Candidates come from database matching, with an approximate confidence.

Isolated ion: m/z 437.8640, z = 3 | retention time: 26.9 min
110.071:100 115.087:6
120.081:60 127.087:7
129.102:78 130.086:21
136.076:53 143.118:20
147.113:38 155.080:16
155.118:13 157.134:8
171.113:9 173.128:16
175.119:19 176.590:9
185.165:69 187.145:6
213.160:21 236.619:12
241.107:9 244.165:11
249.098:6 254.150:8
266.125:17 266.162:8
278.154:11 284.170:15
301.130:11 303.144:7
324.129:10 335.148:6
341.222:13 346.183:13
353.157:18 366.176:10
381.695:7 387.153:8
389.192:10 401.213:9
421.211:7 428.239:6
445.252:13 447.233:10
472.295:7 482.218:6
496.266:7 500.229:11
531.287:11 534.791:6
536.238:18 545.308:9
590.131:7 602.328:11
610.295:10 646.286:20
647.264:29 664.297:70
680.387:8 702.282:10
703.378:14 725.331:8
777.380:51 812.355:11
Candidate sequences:
  HQSFSDYYHK (99%)
Formula: C60H78N16O18; Mass error: +1.7 ppm; Bond coverage: 8 of 9; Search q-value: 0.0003; Protein match: Store-operated calcium entry-associated regulatory factor (Saraf, Q6AYN2); Residues: 153-162; Neutral mass: 1310.570 Da; Residues the ladder does not order: H1-Q2
Peak labels:
110.071:100 [imm(H)] 115.087:6 [unknown]
120.081:60 [imm(F)] 127.087:7 [unknown]
129.102:78 [y(1)-18] 130.086:21 [y(1)-17]
136.076:53 [imm(Y)] 143.118:20 [unknown]
147.113:38 [y(1)] 155.080:16 [unknown]
155.118:13 [unknown] 157.134:8 [unknown]
171.113:9 [unknown] 173.128:16 [unknown]
175.119:19 [unknown] 176.590:9 [unknown]
185.165:69 [unknown] 187.145:6 [unknown]
213.160:21 [unknown] 236.619:12 [unknown]
241.107:9 [unknown] 244.165:11 [unknown]
249.098:6 [b(2)-17] 254.150:8 [unknown]
266.125:17 [b(2)] 266.162:8 [y(2)-18]
278.154:11 [unknown] 284.170:15 [y(2)]
301.130:11 [unknown] 303.144:7 [unknown]
324.129:10 [unknown] 335.148:6 [b(3)-18]
341.222:13 [unknown] 346.183:13 [unknown]
353.157:18 [b(3)] 366.176:10 [unknown]
381.695:7 [unknown] 387.153:8 [unknown]
389.192:10 [unknown] 401.213:9 [unknown]
421.211:7 [unknown] 428.239:6 [unknown]
445.252:13 [unknown] 447.233:10 [y(3)]
472.295:7 [unknown] 482.218:6 [b(4)-18]
496.266:7 [unknown] 500.229:11 [b(4)]
531.287:11 [unknown] 534.791:6 [unknown]
536.238:18 [unknown] 545.308:9 [unknown]
590.131:7 [unknown] 602.328:11 [unknown]
610.295:10 [y(4)] 646.286:20 [unknown]
647.264:29 [unknown] 664.297:70 [unknown]
680.387:8 [unknown] 702.282:10 [b(6)]
703.378:14 [unknown] 725.331:8 [y(5)]
777.380:51 [unknown] 812.355:11 [y(6)]

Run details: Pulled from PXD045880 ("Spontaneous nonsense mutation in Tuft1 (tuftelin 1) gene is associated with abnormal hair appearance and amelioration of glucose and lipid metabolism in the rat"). Taxon: Rattus norvegicus. The sample: strain: BXH6 recombinant inbred; material: liver; genotype: wild type. Proteins were digested with trypsin. Run on Orbitrap Exploris 480, fragmented with HCD.